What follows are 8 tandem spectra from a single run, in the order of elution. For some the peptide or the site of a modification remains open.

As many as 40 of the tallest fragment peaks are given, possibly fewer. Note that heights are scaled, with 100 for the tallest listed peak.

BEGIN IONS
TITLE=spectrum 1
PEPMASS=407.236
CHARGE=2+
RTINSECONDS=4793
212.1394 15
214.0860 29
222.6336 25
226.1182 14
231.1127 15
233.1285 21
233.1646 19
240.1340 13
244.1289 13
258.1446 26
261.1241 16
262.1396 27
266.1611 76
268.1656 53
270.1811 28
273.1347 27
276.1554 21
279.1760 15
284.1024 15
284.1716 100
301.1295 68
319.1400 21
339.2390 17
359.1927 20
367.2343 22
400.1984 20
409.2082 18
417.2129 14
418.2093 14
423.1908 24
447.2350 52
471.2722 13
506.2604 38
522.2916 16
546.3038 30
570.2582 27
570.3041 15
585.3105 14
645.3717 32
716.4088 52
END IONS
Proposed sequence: PAVVYHK
Match probability: 0.99
Matched intensity: 44%; Bonds covered: 5 of 6
Peaks accounted for: 266.1611 = y2-18 | 268.1656 = b3 | 270.1811 = AVV internal | 284.1716 = y2 | 339.2390 = a4 | 367.2343 = b4 | 400.1984 = VYH internal | 447.2350 = y3 | 546.3038 = y4 | 645.3717 = y5 | 716.4088 = y6

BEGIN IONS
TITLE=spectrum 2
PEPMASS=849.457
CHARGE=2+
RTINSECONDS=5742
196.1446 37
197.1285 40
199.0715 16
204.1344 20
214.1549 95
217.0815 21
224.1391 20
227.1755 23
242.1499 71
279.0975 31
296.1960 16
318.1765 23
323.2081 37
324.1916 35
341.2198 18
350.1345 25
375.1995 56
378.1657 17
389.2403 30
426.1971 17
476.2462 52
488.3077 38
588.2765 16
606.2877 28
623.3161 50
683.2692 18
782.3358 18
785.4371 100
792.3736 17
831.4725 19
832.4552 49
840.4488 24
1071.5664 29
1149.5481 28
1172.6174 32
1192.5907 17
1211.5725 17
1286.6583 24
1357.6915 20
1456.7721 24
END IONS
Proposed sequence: QIVANTGTTD(-h2o)GAVVLEK
Match probability: 0.30
Other possibilities: QIVANTGTT(-h2o)DGAVVLEK (0.30); QIVANTGT(-h2o)TDGAVVLEK (0.30); none of these (0.10)
The fragments leave the site open.
Peaks accounted for for the first candidate: 199.0715 = TD(-h2o) internal | 214.1549 = a2 | 224.1391 = b2-18 | 242.1499 = b2 | 323.2081 = b3-18 | 324.1916 = b3-17 | 341.2198 = b3 | 389.2403 = y3 | 488.3077 = y4 | 785.4371 = y16^2+ | 840.4488 = p-18^2+ | 1071.5664 = y11 | 1172.6174 = y12 | 1192.5907 = b13-18 | 1286.6583 = y13 | 1357.6915 = y14 | 1456.7721 = y15

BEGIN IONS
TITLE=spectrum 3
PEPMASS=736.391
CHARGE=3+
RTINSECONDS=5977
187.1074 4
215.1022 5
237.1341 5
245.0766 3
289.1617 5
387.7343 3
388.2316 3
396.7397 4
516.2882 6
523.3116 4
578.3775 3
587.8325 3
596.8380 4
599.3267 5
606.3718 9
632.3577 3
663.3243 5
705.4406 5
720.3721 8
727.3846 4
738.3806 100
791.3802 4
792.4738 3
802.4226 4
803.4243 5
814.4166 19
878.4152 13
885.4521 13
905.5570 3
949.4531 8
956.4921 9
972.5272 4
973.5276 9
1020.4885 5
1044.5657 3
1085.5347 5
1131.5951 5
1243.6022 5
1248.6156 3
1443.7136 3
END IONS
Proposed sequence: none found

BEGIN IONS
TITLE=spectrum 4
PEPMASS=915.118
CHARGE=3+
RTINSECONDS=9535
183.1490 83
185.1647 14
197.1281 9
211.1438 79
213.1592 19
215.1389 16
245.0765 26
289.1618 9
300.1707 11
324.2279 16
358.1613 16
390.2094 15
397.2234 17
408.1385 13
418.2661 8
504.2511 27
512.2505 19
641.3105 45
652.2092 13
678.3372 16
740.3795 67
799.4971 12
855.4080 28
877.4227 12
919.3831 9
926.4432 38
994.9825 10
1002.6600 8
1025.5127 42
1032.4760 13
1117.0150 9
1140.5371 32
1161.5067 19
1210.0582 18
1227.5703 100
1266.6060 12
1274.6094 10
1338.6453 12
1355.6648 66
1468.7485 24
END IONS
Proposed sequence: LPLWDEYDELIKSDVADVHNTGGR via the M+1 peak
Match probability: 0.99
Matched intensity: 87%; Bonds covered: 18 of 23
Peaks accounted for: 183.1490 = a2 | 211.1438 = b2 | 245.0765 = DE internal | 289.1618 = y3 | 300.1707 = LW internal | 324.2279 = b3 | 358.1613 = DEL internal | 390.2094 = y4 | 397.2234 = PLW internal | 408.1385 = DEY internal | 504.2511 = y5 | 512.2505 = PLWD internal | 641.3105 = y6 | 678.3372 = y13^2+ | 740.3795 = y7 | 855.4080 = y8 | 926.4432 = y9 | 994.9825 = y18^2+ | 1025.5127 = y10 | 1032.4760 = b8 | 1117.0150 = y20^2+ | 1140.5371 = y11 | 1161.5067 = b9 | 1210.0582 = y21^2+ | 1227.5703 = y12 | 1266.6060 = y22^2+ | 1338.6453 = y13-17 | 1355.6648 = y13 | 1468.7485 = y14

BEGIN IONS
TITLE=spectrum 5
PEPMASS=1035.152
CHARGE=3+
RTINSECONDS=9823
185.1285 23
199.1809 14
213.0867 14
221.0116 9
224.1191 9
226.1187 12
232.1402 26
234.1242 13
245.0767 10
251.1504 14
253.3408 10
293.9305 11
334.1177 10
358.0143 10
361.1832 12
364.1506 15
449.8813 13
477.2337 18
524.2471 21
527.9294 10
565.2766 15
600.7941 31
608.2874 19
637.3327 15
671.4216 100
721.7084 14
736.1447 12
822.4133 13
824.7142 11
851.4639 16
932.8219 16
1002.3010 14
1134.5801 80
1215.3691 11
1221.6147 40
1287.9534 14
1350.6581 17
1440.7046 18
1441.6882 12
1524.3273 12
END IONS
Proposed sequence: ALAAGADSVMMGSVFAGTDESPGETILYEGR via the M+1 peak
Match probability: 0.90
Matched intensity: 33%; Bonds covered: 9 of 30
Peaks accounted for: 185.1285 = b2 | 232.1402 = y2 | 361.1832 = y3 | 524.2471 = y4 | 637.3327 = y5 | 851.4639 = y7 | 1134.5801 = y10 | 1221.6147 = y11 | 1350.6581 = y12

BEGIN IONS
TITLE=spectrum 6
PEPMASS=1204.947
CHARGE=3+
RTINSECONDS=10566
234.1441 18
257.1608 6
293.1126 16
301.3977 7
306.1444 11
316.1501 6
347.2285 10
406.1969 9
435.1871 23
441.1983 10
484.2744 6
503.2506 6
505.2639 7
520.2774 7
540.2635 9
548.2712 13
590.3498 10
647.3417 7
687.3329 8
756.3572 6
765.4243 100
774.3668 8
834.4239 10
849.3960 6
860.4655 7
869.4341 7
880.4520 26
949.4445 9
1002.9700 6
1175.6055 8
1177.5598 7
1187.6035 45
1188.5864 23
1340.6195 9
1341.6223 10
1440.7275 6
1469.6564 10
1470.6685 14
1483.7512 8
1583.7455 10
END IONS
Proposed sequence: AAYELVSDIIKEEVNVQKIEYVEDEDGSVISK via the M+1 peak
Match probability: 0.85
Other possibilities: none of these (0.15)
Matched intensity: 37%; Bonds covered: 13 of 31
Peaks accounted for: 234.1441 = y2 | 306.1444 = b3 | 316.1501 = SDI internal | 347.2285 = y3 | 406.1969 = YEL internal | 435.1871 = b4 | 505.2639 = YELV internal | 520.2774 = a5 | 548.2712 = b5 | 590.3498 = y6 | 647.3417 = b6 | 834.4239 = y8 | 849.3960 = b8 | 949.4445 = y9 | 1177.5598 = y11 | 1340.6195 = y12 | 1341.6223 = y12 M+1 | 1469.6564 = y13 | 1470.6685 = y13 M+1

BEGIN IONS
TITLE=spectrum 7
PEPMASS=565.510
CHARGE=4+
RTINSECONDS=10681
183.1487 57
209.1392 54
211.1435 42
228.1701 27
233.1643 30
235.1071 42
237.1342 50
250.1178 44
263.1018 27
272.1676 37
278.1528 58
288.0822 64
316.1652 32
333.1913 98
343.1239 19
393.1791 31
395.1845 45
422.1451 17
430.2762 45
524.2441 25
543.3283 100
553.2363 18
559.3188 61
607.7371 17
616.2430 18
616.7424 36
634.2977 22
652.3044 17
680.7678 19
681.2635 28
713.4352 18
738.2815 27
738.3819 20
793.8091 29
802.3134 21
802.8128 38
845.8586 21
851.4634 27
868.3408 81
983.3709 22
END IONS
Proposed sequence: HVDNSVHLFEEWGLPIWK and an iron(III) ion in place of three protons (+52.911 Da), position not fixed by the fragments
Match probability: 0.90
Peaks accounted for: 183.1487 = LP-28 internal | 209.1392 = a2 | 211.1435 = LP internal | 237.1342 = b2 | 272.1676 = y4^2+ | 316.1652 = y2-17 | 333.1913 = y2 | 395.1845 = b7^2+ | 543.3283 = y4 | 553.2363 = b5 | 616.2430 = b10^2+ | 634.2977 = b6-18 | 652.3044 = b6 | 713.4352 = y6 | 802.3134 = b13^2+ | 802.8128 = b13^2+ M+1

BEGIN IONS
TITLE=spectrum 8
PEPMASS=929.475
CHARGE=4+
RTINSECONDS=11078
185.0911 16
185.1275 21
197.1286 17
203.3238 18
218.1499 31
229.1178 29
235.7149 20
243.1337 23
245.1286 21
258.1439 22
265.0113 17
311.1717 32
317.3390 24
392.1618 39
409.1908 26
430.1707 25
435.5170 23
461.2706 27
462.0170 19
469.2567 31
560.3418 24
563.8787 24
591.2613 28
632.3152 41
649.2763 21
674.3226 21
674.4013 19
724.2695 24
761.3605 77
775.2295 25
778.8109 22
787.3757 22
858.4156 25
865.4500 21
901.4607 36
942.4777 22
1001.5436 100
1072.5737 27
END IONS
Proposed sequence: IASGLSPASQLVYNNFIEAFPFM(ox)QAPVNMVSGVAK via the M+1 peak
Match probability: 0.55
Other possibilities: none of these (0.45)
Peaks accounted for: 185.1275 = b2 | 218.1499 = y2 | 258.1439 = SGL internal | 311.1717 = b4-18 | 392.1618 = PFM(ox) internal | 461.2706 = y5 | 560.3418 = y6 | 591.2613 = PFM(ox)QA internal | 1001.5436 = y10 | 1072.5737 = y11

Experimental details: The sample is from Chlorobaculum tepidum TLS. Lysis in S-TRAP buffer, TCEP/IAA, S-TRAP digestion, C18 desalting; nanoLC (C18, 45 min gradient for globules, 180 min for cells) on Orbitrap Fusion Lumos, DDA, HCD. Experimental condition: material: whole cell lysate; time: 20 hours post incubation. Digestion was done with trypsin. Precursor fragmentation: HCD.